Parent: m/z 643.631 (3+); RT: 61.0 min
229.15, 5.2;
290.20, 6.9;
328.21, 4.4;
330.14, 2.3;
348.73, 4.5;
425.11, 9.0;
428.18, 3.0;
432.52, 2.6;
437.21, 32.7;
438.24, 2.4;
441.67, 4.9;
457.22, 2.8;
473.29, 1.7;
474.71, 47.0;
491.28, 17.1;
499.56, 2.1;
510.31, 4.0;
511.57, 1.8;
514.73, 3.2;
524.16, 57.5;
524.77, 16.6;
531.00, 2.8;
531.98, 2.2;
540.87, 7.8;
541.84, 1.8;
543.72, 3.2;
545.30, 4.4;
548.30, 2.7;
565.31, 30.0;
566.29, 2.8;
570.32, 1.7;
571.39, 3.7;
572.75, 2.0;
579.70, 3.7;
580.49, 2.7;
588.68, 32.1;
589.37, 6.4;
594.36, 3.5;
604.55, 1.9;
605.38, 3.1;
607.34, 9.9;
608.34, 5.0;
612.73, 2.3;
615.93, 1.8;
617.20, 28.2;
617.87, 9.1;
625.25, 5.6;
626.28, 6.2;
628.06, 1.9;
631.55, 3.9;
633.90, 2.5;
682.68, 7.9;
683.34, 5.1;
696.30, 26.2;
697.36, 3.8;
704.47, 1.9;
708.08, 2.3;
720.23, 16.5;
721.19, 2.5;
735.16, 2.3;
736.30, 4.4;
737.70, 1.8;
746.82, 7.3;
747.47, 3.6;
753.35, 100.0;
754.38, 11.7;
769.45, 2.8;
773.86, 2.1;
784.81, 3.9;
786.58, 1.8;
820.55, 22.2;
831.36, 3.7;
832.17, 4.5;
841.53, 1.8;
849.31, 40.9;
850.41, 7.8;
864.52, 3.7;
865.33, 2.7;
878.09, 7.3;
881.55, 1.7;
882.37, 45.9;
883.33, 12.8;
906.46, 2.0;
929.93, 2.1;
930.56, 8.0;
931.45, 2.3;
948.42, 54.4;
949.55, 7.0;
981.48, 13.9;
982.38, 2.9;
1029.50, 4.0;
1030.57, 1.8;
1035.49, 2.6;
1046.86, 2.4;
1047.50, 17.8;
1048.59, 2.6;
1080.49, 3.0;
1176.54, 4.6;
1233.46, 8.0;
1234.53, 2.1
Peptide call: no confident match

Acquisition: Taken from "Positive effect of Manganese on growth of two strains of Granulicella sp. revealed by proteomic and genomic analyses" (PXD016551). Origin (species): Granulicella sp. The study tests how manganese, the trace element that best enhanced growth, changes the cytosolic proteome of two Acidobacteria strains (Granulicella sp. 5B5 and WH15) isolated from decaying wood. Cultures grown in PSYL5 medium with MnCl2 or without trace elements were harvested at day 4 in triplicate, and protein lanes were cut into gel slices for LC-MS/MS. Experimental condition: strain: WH15; genome: CP042596; material: cells (cytosolic protein extract); time: day 4 of growth; medium: PSYL5 medium. The digest was prepared with trypsin. How were the spectra acquired? On LTQ Orbitrap Velos, using CID. MS2 resolution: low (0.5 m/z tolerance).